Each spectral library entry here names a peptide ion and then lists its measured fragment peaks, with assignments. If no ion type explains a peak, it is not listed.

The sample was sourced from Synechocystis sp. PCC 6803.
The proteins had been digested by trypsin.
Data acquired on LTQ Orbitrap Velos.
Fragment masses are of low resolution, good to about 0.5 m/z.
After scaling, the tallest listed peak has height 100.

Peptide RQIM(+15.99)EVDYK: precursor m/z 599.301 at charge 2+
(310.5, 50) y2;
(425.4, 3) y3;
(524.3, 9) y4;
(590.5, 28) precursor-H2O^2+;
(674.4, 11) b5;
(773.4, 4) b6;
(774.4, 2) b6 isotope;
(888.4, 100) b7;
(889.4, 42) b7 isotope;
(1051.4, 9) b8;
(1052.4, 4) b8 isotope
Certainty: 0.99

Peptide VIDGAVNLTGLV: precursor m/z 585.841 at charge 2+
(389.3, 32) y4;
(390.4, 6) y4 isotope;
(456.3, 20) b5;
(502.3, 31) y5;
(555.3, 81) b6;
(556.3, 24) b6 isotope;
(576.6, 89) precursor-H2O^2+;
(616.3, 100) y6;
(617.4, 28) y6 isotope;
(652.4, 8) b7-NH3;
(669.4, 22) b7;
(715.4, 25) y7;
(716.5, 8) y7 isotope;
(765.3, 9) b8-NH3;
(782.5, 34) b8;
(783.5, 8) b8 isotope;
(843.6, 7) y9;
(883.5, 25) b9;
(884.6, 6) b9 isotope;
(922.5, 4) b10-H2O;
(923.5, 6) b10-NH3;
(940.5, 65) b10;
(941.6, 20) b10 isotope;
(1035.7, 3) b11-H2O;
(1036.6, 15) b11-NH3;
(1037.6, 6) b11-NH3 isotope;
(1053.5, 91) b11
Certainty: 0.99

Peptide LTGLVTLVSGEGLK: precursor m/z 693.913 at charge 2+
(243.4, 3) y2-NH3;
(254.3, 5) b3-H2O;
(272.4, 6) b3;
(317.5, 8) y3;
(446.4, 5) y4;
(456.4, 10) a5;
(466.4, 12) b5-H2O;
(484.4, 23) b5;
(503.3, 37) y5;
(504.4, 11) y5 isotope;
(567.3, 9) b6-H2O;
(585.5, 11) b6;
(590.3, 59) y6;
(591.4, 12) y6 isotope;
(680.5, 25) b7-H2O;
(684.8, 48) precursor-H2O^2+;
(779.6, 15) b8-H2O;
(780.7, 6) b8-H2O isotope;
(797.6, 14) b8;
(798.6, 5) b8 isotope;
(802.6, 25) y8;
(803.5, 10) y8 isotope;
(866.6, 11) b9-H2O;
(867.6, 5) b9-H2O isotope;
(884.7, 10) b9;
(903.6, 100) y9;
(904.6, 41) y9 isotope;
(1002.6, 51) y10;
(1003.7, 19) y10 isotope;
(1070.7, 4) b11;
(1071.7, 1) b11 isotope;
(1172.8, 16) y12;
(1173.8, 7) y12 isotope;
(1222.7, 3) b13-H2O;
(1240.8, 5) b13;
(1241.7, 3) b13 isotope
Certainty: 0.99

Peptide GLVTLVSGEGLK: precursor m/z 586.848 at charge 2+
(171.2, 2) b2;
(260.3, 3) y2;
(446.3, 9) y4;
(466.4, 48) b5-H2O;
(467.4, 9) b5-H2O isotope;
(484.3, 47) b5;
(485.4, 13) b5 isotope;
(501.9, 39) y10^2+;
(503.3, 56) y5;
(504.3, 11) y5 isotope;
(565.4, 40) b6-H2O;
(566.4, 14) b6-H2O isotope;
(577.7, 46) precursor-H2O^2+;
(642.4, 2) a7;
(652.5, 11) b7-H2O;
(653.5, 4) b7-H2O isotope;
(670.5, 38) b7;
(671.5, 12) b7 isotope;
(689.4, 100) y7;
(690.4, 32) y7 isotope;
(709.4, 3) b8-H2O;
(727.6, 2) b8;
(802.5, 24) y8;
(803.5, 14) y8 isotope;
(856.6, 10) b9;
(857.7, 5) b9 isotope;
(903.5, 48) y9;
(904.5, 14) y9 isotope;
(913.4, 7) b10;
(1002.6, 7) y10;
(1003.5, 3) y10 isotope;
(1008.6, 3) b11-H2O;
(1009.6, 2) b11-H2O isotope;
(1026.5, 20) b11;
(1027.5, 12) b11 isotope
Certainty: 0.99

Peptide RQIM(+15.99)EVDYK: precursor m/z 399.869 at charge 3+
(147.1, 9) y1;
(273.3, 100) b4^2+;
(285.3, 35) b2;
(310.5, 89) y2;
(445.0, 42) b7^2+;
(457.4, 16) y7^2+;
(524.3, 35) y4;
(545.3, 9) b4;
(653.3, 83) y5;
(654.3, 26) y5 isotope;
(674.3, 9) b5;
(800.4, 9) y6;
(801.4, 4) y6 isotope
Certainty: 0.95